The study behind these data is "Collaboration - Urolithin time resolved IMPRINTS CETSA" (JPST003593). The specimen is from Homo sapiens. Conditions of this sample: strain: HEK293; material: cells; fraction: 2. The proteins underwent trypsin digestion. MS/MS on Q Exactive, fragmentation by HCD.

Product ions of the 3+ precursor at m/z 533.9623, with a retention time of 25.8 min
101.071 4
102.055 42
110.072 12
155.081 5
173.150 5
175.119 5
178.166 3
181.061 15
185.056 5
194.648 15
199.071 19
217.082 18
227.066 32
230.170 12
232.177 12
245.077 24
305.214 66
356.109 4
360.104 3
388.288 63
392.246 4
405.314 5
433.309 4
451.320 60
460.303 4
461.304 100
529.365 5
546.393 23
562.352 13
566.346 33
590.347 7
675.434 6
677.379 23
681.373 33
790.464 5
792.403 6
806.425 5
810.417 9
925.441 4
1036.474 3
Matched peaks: 102.055 = Imm-E | 305.214 = cleaved tag | 360.104 = internal DED | 433.309 = y(1)-H2O | 451.320 = y(1) | 529.365 = b(2)-NH3 | 546.393 = b(2) | 566.346 = y(2) | 675.434 = b(3) | 677.379 = internal K(tmtpro)ED | 681.373 = y(3) | 790.464 = b(4) | 792.403 = y(4)-H2O | 806.425 = internal K(tmtpro)EDE | 810.417 = y(4) | 925.441 = y(5) | 1036.474 = y(6)-H2O
Potential peptides:
  IK(tmtpro)EDEDDK(tmtpro) - 99%
Modifications: a TMTpro tag on K2 and a TMTpro tag on K8; Molecular formula: C56[13C]14H116N12[15N]4O25; Monoisotopic mass: 1598.8649 Da; Explained intensity: 46%; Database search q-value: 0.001; Residues whose order the peaks leave open: I1-K2